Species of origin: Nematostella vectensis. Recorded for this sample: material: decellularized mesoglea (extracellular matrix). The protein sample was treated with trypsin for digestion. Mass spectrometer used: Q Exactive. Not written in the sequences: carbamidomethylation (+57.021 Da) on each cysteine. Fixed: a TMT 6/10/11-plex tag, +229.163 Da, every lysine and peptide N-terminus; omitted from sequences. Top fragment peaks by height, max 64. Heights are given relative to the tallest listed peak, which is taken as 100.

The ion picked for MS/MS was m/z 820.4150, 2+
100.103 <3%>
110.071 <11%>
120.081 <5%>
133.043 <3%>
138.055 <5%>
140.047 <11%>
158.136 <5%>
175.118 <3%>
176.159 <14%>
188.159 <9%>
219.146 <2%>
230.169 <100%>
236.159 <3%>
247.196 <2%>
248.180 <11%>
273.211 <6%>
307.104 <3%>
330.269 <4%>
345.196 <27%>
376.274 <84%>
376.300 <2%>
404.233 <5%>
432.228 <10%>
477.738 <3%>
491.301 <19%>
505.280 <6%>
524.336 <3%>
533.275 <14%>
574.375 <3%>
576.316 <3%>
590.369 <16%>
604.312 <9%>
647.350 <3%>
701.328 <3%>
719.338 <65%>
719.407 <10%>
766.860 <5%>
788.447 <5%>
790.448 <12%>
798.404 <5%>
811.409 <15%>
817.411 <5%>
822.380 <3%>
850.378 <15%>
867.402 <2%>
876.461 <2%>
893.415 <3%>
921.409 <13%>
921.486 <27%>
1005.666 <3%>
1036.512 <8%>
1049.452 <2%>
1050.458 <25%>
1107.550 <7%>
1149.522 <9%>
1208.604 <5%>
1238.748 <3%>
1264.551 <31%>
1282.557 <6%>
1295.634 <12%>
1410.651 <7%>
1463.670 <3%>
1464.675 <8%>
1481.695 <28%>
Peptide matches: {"DSTADMAEVN(deam)K": "almost certain, 99%"}
Mods: deamidation on N10; Formula: C62[13C]8H116N14[15N]2O26S; Theoretical neutral mass: 1638.8176 Da; Mass error: -1.3 ppm; Cleavages seen: 10 of 10; Source protein: Uncharacterized protein (NEMVEDRAFT_v1g207976, A7S7G8); Protein's organism: Nematostella vectensis; Neutral mass: 1638.815 Da
Annotated peaks:
  376.274 y1
  491.301 y2
  590.369 y3
  719.407 y4
  790.448 y5
  921.486 y6
  1036.512 y7
  1107.550 y8
  1208.604 y9
  1295.634 y10
  345.196 b1
  432.228 b2
  533.275 b3
  604.312 b4
  719.338 b5
  850.378 b6
  921.409 b7
  1050.458 b8
  1149.522 b9
  1264.551 b10
  701.328 b5-H2O
  404.233 a2
  505.280 a3
  576.316 a4
  822.380 a6
  893.415 a7
  811.409 parent-H2O^2
  230.169 whole tag